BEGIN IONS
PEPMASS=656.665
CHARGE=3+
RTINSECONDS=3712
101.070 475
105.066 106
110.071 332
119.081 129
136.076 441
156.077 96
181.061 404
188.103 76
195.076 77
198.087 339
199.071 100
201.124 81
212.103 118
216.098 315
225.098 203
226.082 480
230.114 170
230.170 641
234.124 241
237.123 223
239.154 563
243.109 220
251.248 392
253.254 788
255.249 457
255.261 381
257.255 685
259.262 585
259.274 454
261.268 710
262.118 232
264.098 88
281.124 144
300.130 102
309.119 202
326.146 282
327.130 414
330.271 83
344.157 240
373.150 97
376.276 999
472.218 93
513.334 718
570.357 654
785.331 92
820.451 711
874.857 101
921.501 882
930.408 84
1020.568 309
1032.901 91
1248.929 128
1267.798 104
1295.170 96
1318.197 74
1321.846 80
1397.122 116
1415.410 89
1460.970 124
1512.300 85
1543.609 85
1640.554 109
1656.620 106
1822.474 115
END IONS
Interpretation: QNTQNFSQVTYSGHK[TMT6plex]
Match confidence: 0.99
Other candidates: none close
PTMs: a TMT 6/10/11-plex tag on K15
Molecular formula: C82[13C]4H131N24[15N]O28
Monoisotopic mass: 1966.9700 Da
Intensity explained: 54%
Observed mass: 1966.973 Da
Residues whose order the peaks leave open: Q1-N2, N5-Q8, Y11-S12
Fragment annotation:
101.070 a1
110.071 imm(H)
136.076 imm(Y)
188.103 int. NT-CO
198.087 int. NT-H2O
201.124 int. VT
212.103 int. TQ-H2O
216.098 int. NT
225.098 b2-H2O
226.082 b2-NH3
230.114 int. TQ
230.170 whole tag
234.124 int. NF-CO
243.109 b2
262.118 int. NF
326.146 b3-H2O
327.130 b3-NH3
344.157 b3
376.276 y1
472.218 b4
513.334 y2
570.357 y3
820.451 y5
921.501 y6
930.408 b8-H2O
1020.568 y7

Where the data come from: This one is from Mytilus galloprovincialis. Conditions of this sample: run type: fraction series; material: hemocytes; tmt mix: 5 control and 5 Vibrio splendidus infected pools; fraction: high pH fraction 4. Digest: trypsin. The data come from LTQ Orbitrap Elite.